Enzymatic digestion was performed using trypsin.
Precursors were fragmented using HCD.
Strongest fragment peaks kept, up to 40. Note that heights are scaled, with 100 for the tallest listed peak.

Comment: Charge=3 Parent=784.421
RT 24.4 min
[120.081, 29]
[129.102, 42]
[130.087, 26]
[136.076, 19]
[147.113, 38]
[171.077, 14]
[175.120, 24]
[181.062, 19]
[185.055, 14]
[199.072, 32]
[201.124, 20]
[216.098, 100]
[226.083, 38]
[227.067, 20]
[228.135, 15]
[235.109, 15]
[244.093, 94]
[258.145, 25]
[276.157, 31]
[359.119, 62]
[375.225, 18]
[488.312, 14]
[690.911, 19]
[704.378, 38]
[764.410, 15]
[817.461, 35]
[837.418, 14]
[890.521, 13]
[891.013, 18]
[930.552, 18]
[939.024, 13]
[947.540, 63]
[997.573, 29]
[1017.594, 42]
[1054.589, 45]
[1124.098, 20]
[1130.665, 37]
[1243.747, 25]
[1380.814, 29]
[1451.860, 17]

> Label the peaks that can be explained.
147.113 = y1, 276.157 = y2, 375.225 = y3, 488.312 = y4, 704.378 = y6, 817.461 = y7, 930.552 = y8, 1017.594 = y9, 1130.665 = y10, 1243.747 = y11, 1380.814 = y12, 690.911 = y12++, 1451.860 = y13, 890.521 = y16++, 947.540 = y17++, 1054.589 = y19++, 244.093 = b2, 359.119 = b3, 129.102 = y1-H2O, 130.087 = y1-NH3, 258.145 = y2-H2O, 939.024 = y17-NH3++, 226.083 = b2-H2O, 227.067 = b2-NH3, 216.098 = a2, 201.124 = int(LS), 228.135 = int(NL)

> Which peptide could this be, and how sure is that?
1) NEDVNTNLAHLLSILSELVEK [high]

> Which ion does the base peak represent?
The ion a2 gives the peak at m/z 216.098; it corresponds to the first 2 residues (NE), charge 1+, minus CO.